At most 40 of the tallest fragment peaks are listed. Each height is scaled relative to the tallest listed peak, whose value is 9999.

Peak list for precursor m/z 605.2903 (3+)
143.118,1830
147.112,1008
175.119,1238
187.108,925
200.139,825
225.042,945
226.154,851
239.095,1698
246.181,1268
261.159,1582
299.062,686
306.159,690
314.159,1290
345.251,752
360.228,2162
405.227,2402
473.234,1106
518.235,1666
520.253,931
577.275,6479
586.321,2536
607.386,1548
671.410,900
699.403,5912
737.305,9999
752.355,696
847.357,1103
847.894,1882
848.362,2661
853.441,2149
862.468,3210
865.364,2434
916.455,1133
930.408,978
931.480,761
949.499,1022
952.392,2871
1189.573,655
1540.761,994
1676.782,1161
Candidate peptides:
* TGDGK(+14.02)ILYSQC(+57.02)GDVMR (fair, 75%)
* TGD(+14.02)GKILYSQC(+57.02)GDVMR (speculative, 10%)
* another sequence or form (speculative, 15%)
Precursor neutral mass: 1812.849 Da
Fragment annotation (best match): y1 (175.119), int GK(+14.02) (200.139), y2 (306.159), y3 (405.227), b5 (473.234), y4 (520.253), y5 (577.275), b6 (586.321), a7 (671.410), b7 (699.403), y6 (737.305), y7-H2O (847.357), y15-H2O^2+ (847.894), b8 (862.468), y7 (865.364), b9-H2O (931.480), b9 (949.499), y8 (952.392), y13 (1540.761)

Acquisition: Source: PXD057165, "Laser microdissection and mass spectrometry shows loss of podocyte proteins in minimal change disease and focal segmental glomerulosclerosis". The sample was sourced from Homo sapiens. Sample conditions: material: kidney glomeruli (laser-microdissected, FFPE biopsy); clinical group: membranous nephropathy. Protein digestion was performed with trypsin. The data come from Q Exactive.